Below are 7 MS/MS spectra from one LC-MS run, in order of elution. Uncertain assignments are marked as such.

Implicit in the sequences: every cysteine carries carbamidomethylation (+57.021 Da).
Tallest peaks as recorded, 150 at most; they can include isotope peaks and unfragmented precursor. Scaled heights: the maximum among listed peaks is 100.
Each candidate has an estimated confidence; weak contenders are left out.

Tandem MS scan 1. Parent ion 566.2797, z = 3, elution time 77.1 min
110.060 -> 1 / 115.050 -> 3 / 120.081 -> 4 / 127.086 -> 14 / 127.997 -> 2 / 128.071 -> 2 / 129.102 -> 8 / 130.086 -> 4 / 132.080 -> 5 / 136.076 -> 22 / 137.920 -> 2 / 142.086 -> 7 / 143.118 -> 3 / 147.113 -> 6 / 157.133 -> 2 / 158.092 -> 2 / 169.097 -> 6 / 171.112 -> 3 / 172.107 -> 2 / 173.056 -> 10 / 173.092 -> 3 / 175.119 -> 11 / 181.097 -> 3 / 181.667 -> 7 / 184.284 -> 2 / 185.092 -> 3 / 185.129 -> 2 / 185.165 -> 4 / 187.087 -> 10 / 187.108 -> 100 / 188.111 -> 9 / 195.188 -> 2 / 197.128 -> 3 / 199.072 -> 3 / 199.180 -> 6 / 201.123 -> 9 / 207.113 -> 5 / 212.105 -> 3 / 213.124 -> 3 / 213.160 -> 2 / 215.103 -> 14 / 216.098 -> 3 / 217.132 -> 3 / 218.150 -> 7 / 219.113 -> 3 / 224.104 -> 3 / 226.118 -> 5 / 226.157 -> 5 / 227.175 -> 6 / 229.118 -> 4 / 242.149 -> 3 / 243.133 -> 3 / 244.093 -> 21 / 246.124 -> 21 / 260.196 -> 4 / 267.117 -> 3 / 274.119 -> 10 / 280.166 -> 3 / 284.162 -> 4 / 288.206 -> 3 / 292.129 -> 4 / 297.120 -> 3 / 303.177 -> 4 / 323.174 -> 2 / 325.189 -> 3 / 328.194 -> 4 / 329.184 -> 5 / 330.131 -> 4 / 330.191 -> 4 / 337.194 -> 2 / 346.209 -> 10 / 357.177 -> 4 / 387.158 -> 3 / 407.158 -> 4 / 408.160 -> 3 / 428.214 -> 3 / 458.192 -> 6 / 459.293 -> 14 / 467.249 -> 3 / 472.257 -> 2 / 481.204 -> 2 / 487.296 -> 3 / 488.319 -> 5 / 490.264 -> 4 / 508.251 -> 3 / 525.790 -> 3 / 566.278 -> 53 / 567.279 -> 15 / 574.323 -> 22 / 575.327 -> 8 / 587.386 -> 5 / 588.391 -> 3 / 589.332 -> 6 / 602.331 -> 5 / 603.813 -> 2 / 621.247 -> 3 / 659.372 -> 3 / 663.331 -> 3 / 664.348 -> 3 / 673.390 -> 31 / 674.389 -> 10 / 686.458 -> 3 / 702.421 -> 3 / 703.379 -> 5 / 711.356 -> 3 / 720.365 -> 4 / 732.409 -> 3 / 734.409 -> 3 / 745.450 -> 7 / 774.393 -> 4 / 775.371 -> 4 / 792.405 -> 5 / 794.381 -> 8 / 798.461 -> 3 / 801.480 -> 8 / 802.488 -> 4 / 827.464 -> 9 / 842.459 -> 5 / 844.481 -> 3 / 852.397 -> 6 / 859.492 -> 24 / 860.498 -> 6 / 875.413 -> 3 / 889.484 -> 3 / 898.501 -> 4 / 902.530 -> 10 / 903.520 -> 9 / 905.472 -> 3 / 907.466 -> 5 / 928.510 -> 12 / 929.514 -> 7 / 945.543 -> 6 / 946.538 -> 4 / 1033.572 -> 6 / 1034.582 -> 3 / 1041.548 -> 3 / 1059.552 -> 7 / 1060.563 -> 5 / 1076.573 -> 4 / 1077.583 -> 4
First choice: DVDGAYMTK(carb)VDLQAK
Certainty: strong
Other contenders: none
PTMs: carbamylation on K9
Organism: Homo sapiens
Order taken from the database: D1-V2, G4-A5
Peak labels: 129.102 -> y1-H2O, 130.086 -> y1-NH3, 136.076 -> immonium Y, 147.113 -> y1, 173.056 -> DG internal, 187.108 -> a2, 188.111 -> a2 M+1, 201.123 -> y2-NH3, 215.103 -> b2, 218.150 -> y2, 229.118 -> DL internal, 242.149 -> LQ internal, 244.093 -> DGA internal, 292.129 -> GAY internal, 328.194 -> y6-H2O++, 329.184 -> y3-NH3, 330.131 -> b3, 337.194 -> y6++, 346.209 -> y3, 357.177 -> DLQ internal, 407.158 -> DGAY internal, 428.214 -> DLQA internal, 458.192 -> b5, 459.293 -> y4, 566.278 -> precursor+++, 574.323 -> y5, 575.327 -> y5 M+1, 621.247 -> b6, 673.390 -> y6, 674.389 -> y6 M+1, 827.464 -> y7-NH3, 844.481 -> y7, 928.510 -> y8-NH3, 929.514 -> y8-NH3 M+1, 945.543 -> y8, 946.538 -> y8 M+1, 1059.552 -> y9-NH3, 1060.563 -> y9-NH3 M+1, 1076.573 -> y9, 1077.583 -> y9 M+1

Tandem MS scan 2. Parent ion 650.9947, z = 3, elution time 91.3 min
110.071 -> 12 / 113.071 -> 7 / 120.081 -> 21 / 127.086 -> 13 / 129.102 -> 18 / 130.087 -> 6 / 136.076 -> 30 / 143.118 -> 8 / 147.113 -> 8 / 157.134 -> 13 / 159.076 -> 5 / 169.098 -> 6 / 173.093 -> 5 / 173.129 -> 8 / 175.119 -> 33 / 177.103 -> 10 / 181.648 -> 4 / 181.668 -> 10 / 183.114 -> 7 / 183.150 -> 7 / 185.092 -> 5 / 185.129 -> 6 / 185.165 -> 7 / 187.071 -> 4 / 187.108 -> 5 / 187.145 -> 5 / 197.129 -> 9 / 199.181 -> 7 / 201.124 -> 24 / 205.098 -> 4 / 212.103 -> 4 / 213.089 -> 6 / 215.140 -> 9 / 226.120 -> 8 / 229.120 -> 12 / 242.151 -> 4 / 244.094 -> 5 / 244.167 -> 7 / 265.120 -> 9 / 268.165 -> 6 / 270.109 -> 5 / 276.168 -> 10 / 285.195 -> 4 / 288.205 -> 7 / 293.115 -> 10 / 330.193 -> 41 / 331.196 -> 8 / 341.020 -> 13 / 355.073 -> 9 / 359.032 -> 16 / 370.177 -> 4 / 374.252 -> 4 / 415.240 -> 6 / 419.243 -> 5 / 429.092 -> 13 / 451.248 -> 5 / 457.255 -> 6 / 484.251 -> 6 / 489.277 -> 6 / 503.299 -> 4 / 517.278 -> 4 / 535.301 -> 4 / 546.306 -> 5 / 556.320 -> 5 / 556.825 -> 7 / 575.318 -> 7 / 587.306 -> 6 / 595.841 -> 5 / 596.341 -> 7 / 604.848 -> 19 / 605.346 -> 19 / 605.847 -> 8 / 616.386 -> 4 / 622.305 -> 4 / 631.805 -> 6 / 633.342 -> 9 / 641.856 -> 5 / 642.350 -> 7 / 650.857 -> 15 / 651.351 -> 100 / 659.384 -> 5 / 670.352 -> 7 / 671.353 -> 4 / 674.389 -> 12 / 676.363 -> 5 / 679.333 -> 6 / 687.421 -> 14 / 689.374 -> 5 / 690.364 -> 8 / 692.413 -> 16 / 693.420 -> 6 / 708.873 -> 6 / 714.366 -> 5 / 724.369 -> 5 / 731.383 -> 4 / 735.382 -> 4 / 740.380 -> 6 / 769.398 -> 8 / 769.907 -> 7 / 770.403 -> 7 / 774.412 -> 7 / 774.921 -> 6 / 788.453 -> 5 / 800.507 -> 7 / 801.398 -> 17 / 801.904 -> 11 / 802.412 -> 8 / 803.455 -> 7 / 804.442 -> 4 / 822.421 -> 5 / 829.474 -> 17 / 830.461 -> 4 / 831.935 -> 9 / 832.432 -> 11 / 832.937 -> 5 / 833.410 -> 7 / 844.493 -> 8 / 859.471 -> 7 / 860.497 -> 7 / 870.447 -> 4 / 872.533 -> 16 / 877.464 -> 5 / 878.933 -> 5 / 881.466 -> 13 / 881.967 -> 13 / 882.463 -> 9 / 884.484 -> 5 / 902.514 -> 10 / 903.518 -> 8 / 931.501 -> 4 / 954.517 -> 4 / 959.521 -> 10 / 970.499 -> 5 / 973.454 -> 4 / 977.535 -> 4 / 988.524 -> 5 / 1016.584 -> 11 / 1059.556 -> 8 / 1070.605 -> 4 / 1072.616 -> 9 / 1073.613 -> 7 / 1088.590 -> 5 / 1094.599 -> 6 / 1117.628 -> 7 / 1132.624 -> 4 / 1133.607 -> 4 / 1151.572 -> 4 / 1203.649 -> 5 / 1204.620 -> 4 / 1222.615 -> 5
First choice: GMVDTSRPEPPIGHAMVR via the M+1 peak
Certainty: moderate
Other contenders: none
Peak labels: 110.071 -> immonium H, 175.119 -> y1, 489.277 -> y9++, 631.805 -> b12-H2O++, 670.352 -> y6, 671.353 -> y6 M+1, 774.412 -> y14++, 831.935 -> y15++, 832.432 -> y15++ M+1, 832.937 -> y15++ M+2, 881.466 -> y16++, 881.967 -> y16++ M+1, 882.463 -> y16++ M+2, 973.454 -> b9, 977.535 -> y9, 1088.590 -> y10-H2O, 1203.649 -> y11

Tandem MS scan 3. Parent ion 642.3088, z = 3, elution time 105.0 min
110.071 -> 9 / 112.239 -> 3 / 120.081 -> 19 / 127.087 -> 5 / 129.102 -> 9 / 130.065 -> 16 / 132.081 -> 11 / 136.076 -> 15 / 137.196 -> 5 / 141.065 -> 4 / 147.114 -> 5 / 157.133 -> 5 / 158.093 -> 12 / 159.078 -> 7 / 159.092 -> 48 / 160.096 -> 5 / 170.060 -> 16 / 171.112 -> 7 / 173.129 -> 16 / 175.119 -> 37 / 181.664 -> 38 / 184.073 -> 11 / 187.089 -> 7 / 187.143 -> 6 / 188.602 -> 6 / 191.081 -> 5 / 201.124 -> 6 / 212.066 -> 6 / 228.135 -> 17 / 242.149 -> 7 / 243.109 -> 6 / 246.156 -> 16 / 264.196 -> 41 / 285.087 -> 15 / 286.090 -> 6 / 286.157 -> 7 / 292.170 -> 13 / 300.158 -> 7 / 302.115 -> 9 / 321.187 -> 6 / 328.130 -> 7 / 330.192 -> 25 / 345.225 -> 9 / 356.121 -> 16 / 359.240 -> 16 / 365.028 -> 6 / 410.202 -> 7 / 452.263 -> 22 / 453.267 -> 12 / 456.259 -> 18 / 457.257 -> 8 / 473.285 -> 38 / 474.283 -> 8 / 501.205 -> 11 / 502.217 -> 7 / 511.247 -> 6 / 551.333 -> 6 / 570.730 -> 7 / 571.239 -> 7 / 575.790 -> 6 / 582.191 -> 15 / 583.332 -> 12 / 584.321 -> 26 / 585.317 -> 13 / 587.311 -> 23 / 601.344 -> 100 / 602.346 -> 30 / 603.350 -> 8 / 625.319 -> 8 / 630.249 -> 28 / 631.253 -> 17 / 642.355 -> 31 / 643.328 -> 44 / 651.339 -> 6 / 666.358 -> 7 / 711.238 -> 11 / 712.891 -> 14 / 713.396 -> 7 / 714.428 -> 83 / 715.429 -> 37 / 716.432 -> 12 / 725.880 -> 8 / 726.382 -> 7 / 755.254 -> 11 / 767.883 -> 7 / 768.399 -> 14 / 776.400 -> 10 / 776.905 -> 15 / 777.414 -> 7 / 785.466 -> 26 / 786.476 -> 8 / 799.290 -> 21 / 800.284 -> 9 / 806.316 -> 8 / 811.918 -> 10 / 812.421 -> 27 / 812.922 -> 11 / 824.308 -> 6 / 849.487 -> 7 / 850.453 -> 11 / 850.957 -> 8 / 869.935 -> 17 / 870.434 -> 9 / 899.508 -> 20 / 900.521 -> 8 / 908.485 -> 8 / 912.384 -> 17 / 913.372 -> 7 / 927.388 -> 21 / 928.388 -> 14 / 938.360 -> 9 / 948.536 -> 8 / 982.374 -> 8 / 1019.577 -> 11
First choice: WDATATELNNALQNLAR and an aluminium ion in place of three protons (+23.958 Da), position not fixed by the fragments
Certainty: strong
Other contenders: none
Organism: Mycobacterium tuberculosis
Peak labels: 158.093 -> y1-NH3, 159.092 -> immonium W, 160.096 -> immonium W M+1, 175.119 -> y1, 228.135 -> LN internal, 242.149 -> LQ internal, 243.109 -> QN internal, 246.156 -> y2, 302.115 -> b2, 359.240 -> y3, 456.259 -> y4-NH3, 473.285 -> y4, 474.283 -> y4 M+1, 584.321 -> y5-NH3, 601.344 -> y5, 602.346 -> y5 M+1, 603.350 -> y5 M+2, 714.428 -> y6, 715.429 -> y6 M+1, 716.432 -> y6 M+2, 767.883 -> y14-H2O++, 785.466 -> y7, 786.476 -> y7 M+1, 799.290 -> b7, 899.508 -> y8

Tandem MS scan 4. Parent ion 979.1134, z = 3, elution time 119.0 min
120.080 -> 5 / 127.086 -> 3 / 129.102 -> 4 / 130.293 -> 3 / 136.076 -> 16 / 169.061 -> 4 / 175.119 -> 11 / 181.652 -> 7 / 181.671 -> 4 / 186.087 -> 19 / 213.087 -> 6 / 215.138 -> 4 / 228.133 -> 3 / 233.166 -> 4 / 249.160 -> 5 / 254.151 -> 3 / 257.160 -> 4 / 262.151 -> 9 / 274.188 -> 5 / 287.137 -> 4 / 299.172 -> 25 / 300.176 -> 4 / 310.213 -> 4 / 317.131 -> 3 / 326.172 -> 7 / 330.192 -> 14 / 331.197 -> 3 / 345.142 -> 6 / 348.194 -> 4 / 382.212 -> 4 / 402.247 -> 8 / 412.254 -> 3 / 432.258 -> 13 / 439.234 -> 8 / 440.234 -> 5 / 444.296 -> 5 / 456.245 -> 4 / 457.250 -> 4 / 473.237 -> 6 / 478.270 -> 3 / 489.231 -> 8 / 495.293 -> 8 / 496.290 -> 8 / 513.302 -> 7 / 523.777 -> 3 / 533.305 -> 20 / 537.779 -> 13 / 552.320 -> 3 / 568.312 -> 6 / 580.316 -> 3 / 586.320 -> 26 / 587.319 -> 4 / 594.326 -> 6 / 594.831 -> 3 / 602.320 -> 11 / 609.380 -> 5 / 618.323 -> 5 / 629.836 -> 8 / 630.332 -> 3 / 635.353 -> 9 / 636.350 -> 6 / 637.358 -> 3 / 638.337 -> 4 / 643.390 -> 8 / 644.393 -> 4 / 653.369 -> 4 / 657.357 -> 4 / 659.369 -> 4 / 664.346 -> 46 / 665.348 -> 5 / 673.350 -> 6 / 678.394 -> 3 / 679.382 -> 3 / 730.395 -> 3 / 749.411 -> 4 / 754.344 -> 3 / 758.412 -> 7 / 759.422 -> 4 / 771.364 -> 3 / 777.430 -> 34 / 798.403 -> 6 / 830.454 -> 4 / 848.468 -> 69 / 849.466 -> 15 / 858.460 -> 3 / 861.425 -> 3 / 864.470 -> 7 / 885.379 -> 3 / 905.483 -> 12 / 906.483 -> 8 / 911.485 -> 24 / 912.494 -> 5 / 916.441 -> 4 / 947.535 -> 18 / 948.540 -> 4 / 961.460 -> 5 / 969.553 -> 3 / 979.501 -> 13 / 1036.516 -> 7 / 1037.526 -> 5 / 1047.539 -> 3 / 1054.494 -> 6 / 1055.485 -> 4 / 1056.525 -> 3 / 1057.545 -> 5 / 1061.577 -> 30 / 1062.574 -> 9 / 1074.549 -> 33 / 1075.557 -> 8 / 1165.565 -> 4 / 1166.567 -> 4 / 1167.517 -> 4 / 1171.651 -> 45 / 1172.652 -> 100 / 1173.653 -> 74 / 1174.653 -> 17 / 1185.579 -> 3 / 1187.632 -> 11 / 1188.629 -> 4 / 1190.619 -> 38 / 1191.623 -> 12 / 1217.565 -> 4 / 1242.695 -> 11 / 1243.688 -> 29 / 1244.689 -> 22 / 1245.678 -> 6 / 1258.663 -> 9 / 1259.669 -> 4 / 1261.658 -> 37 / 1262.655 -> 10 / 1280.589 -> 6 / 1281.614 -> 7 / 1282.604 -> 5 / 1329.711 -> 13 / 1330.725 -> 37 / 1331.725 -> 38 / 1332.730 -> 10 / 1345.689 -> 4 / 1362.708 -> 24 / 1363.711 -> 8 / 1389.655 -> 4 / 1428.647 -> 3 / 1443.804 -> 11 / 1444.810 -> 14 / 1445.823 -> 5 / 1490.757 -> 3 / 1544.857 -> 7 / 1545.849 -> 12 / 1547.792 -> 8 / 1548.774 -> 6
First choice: IFGGYNTSDVYAM(ox)AFDEMFDAQGIVR via the M+2 peak
Certainty: strong
Other contenders: none
PTMs: oxidation on M13
Organism: Mycobacterium tuberculosis
Order taken from the database: I1-V10, A12-F15, A21-Q22, G23-I24
Peak labels: 120.080 -> immonium F, 136.076 -> immonium Y, 175.119 -> y1, 233.166 -> a2, 257.160 -> y2-NH3, 274.188 -> y2, 444.296 -> y4, 643.390 -> y6, 644.393 -> y6 M+1, 758.412 -> y7, 759.422 -> y7 M+1, 905.483 -> y8, 906.483 -> y8 M+1, 1036.516 -> y9, 1037.526 -> y9 M+1, 1054.494 -> b10, 1165.565 -> y10, 1166.567 -> y10 M+1, 1217.565 -> b11, 1280.589 -> y11

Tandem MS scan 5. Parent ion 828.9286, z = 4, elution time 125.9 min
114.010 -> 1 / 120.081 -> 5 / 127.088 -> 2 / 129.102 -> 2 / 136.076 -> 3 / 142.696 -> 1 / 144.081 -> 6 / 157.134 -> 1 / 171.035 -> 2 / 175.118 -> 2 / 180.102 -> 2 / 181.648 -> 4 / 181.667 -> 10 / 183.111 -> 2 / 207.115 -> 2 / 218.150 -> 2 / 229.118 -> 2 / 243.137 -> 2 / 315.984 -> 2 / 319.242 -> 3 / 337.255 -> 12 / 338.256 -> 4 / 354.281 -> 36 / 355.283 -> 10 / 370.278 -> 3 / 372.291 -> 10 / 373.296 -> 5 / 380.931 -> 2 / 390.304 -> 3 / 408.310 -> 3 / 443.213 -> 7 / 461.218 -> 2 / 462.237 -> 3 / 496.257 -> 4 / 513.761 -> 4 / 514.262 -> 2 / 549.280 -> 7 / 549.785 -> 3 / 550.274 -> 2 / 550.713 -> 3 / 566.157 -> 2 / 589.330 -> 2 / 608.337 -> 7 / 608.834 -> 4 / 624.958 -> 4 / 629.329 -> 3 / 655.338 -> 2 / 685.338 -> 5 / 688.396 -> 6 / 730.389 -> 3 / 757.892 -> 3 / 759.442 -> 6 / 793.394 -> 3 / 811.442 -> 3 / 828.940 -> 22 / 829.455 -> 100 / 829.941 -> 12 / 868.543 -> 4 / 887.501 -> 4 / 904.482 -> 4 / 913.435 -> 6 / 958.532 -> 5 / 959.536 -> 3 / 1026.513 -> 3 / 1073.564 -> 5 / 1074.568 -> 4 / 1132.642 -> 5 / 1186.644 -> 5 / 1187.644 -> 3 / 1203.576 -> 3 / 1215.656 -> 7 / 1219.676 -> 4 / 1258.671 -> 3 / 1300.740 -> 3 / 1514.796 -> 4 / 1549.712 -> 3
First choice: LM(ox)AGAGPAPMLAAAAGWQTLSAALDAQAVELTAR via the M+2 peak
Certainty: moderate
Other contenders: LMAGAGPAPM(ox)LAAAAGWQTLSAALDAQAVELTAR via the M+2 peak [very weak]
The fragments leave the site open.
Organism: Mycobacterium tuberculosis
Peak labels, taking the likeliest candidate: 175.118 -> y1, 589.330 -> y5, 685.338 -> b8, 688.396 -> y6, 759.442 -> y7, 887.501 -> y8, 913.435 -> b10, 958.532 -> y9, 959.536 -> y9 M+1, 1026.513 -> b11, 1073.564 -> y10, 1074.568 -> y10 M+1, 1186.644 -> y11, 1187.644 -> y11 M+1

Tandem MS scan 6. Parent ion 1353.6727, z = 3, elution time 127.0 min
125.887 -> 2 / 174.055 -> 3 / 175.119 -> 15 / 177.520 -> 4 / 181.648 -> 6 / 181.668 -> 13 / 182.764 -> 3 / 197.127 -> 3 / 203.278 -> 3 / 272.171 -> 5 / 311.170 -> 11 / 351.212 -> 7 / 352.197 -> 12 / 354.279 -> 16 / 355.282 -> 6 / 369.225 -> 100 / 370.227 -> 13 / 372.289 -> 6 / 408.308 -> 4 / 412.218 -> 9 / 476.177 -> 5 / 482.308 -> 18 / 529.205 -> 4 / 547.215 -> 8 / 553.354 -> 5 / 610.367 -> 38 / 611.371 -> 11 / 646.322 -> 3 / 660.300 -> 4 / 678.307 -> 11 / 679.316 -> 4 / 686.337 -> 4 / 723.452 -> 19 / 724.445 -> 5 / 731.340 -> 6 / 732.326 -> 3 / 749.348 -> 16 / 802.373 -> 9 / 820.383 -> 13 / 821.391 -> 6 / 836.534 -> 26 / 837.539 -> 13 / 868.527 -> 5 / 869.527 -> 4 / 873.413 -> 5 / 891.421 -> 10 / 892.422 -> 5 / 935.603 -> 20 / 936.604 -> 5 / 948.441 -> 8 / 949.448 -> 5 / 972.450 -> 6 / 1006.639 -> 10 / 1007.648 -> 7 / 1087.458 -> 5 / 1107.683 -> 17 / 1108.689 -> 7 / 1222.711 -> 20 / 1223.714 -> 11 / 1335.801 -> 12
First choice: DTW(kyn)SALAAAGLDSVPVNTFSYYDQM(ox)LDTAVLLGALPPR
Certainty: very weak
Other contenders: none
Peak labels: 175.119 -> y1, 197.127 -> VP internal, 272.171 -> y2, 311.170 -> PVN internal, 351.212 -> y3-H2O, 352.197 -> y3-NH3, 369.225 -> y3, 370.227 -> y3 M+1, 412.218 -> PVNT internal, 476.177 -> b4-H2O, 482.308 -> y4, 547.215 -> b5-H2O, 610.367 -> y6, 611.371 -> y6 M+1, 646.322 -> PVNTFS internal, 660.300 -> b6-H2O, 678.307 -> b6, 679.316 -> b6 M+1, 723.452 -> y7, 731.340 -> b7-H2O, 749.348 -> b7, 802.373 -> b8-H2O, 820.383 -> b8, 821.391 -> b8 M+1, 836.534 -> y8, 837.539 -> y8 M+1, 873.413 -> b9-H2O, 891.421 -> b9, 892.422 -> b9 M+1, 935.603 -> y9, 936.604 -> y9 M+1, 948.441 -> b10, 949.448 -> b10 M+1, 1006.639 -> y10, 1007.648 -> y10 M+1, 1107.683 -> y11, 1108.689 -> y11 M+1, 1222.711 -> y12, 1223.714 -> y12 M+1, 1335.801 -> y13

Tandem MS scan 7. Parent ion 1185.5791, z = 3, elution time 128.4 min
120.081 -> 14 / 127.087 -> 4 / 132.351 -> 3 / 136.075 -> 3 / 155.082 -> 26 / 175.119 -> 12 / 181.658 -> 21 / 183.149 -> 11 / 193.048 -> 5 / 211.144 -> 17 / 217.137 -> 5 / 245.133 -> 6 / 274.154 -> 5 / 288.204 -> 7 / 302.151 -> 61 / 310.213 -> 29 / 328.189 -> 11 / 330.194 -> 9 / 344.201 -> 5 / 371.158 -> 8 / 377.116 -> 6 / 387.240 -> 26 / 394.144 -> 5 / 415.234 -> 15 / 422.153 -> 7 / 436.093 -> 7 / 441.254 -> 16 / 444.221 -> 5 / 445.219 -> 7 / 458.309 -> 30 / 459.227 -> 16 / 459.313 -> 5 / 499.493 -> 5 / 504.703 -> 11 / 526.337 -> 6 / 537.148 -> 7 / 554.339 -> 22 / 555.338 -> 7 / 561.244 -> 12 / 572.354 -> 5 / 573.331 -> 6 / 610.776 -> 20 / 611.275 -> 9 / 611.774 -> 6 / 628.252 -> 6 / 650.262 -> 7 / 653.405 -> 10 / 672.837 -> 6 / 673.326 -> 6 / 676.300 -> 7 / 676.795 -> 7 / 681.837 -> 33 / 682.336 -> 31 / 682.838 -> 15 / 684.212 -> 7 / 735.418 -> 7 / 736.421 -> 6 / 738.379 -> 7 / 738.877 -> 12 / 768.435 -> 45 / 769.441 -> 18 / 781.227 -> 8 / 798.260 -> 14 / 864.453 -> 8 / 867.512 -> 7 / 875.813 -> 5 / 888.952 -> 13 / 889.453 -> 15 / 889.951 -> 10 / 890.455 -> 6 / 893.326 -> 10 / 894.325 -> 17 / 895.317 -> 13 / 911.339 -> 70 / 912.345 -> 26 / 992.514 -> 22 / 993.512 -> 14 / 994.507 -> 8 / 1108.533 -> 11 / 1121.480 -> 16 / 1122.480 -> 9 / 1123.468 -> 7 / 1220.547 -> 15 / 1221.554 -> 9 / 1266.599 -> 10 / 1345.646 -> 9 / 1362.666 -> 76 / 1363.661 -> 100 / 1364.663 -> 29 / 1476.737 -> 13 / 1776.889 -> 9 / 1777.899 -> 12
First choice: TCDCFNIPIVMLVDVPGFLPGTDQEYNGIIR via the M+1 peak
Certainty: very strong
Other contenders: none
PTMs: only the fixed ones
Organism: Mycobacterium tuberculosis
Order taken from the database: T1-D3, P8-I9, M11-V15, P16-F18, P20-D23, G28-I29
Peak labels: 120.081 -> immonium F, 136.075 -> immonium Y, 175.119 -> y1, 288.204 -> y2, 302.151 -> PGF internal, 310.213 -> PIV internal, 328.189 -> LVD internal, 344.201 -> IVM internal, 371.158 -> PGTD internal, 377.116 -> b3, 415.234 -> PGFL internal, 422.153 -> CFN internal, 436.093 -> CDC internal, 441.254 -> PIVM internal, 458.309 -> y4, 459.227 -> MLVD internal, 459.313 -> y4 M+1, 537.148 -> b4, 554.339 -> PIVML internal, 555.338 -> PIVML internal M+1, 572.354 -> y5, 653.405 -> PIVMLV internal, 672.837 -> y12-H2O++, 673.326 -> y12-NH3++, 681.837 -> y12++, 682.336 -> y12++ M+1, 682.838 -> y12++ M+2, 684.212 -> b5, 735.418 -> y6, 736.421 -> y6 M+1, 738.379 -> y13++, 738.877 -> y13++ M+1, 781.227 -> b6-NH3, 798.260 -> b6, 864.453 -> y7, 888.952 -> y16++, 889.453 -> y16++ M+1, 889.951 -> y16++ M+2, 890.455 -> y16++ M+3, 893.326 -> b7-H2O, 894.325 -> b7-NH3, 911.339 -> b7, 912.345 -> b7 M+1, 992.514 -> y8, 993.512 -> y8 M+1, 994.507 -> y8 M+2, 1121.480 -> b9, 1122.480 -> b9 M+1, 1220.547 -> b10, 1221.554 -> b10 M+1, 1345.646 -> y12-NH3, 1362.666 -> y12, 1363.661 -> y12 M+1, 1364.663 -> y12 M+2, 1776.889 -> y16, 1777.899 -> y16 M+1

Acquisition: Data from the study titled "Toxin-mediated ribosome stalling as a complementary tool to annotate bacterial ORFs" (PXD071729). The sample was prepared from Mycobacterium tuberculosis H37Rv. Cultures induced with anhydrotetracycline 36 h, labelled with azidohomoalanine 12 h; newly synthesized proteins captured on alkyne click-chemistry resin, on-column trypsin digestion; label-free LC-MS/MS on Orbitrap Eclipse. The peptides come from proteins digested with trypsin. MS used: Orbitrap Eclipse.